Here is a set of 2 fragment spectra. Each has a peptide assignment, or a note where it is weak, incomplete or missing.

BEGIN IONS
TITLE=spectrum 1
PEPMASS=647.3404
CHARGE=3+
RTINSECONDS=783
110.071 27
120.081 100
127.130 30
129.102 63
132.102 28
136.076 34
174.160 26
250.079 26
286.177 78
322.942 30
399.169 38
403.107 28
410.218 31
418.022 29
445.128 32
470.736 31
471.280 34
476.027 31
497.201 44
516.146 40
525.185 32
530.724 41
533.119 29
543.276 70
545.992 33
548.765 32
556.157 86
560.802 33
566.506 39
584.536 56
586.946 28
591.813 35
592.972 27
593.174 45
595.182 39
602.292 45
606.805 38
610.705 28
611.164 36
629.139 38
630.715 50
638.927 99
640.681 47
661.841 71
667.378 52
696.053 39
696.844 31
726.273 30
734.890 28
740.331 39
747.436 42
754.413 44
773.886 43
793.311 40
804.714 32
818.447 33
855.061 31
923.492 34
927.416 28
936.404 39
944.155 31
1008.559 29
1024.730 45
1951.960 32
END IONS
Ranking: no confident match

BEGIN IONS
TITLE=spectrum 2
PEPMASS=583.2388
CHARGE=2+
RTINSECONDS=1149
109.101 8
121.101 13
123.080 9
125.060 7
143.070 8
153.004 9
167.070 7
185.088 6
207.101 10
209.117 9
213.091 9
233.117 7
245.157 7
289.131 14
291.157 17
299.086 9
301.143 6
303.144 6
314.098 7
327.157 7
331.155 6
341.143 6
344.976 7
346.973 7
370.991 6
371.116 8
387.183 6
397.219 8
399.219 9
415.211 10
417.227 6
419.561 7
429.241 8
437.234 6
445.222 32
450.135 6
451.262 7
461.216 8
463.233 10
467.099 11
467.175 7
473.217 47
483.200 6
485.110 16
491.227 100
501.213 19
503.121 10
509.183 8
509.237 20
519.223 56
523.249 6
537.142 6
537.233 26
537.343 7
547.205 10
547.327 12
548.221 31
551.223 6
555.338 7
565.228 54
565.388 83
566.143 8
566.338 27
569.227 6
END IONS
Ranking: not identified

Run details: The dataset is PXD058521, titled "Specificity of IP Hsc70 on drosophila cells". The sample analysed here came from Drosophila melanogaster. Conditions of this sample: material: cells. Peptides were produced with trypsin as the protease. How were the spectra acquired? On Q Exactive HF, using HCD.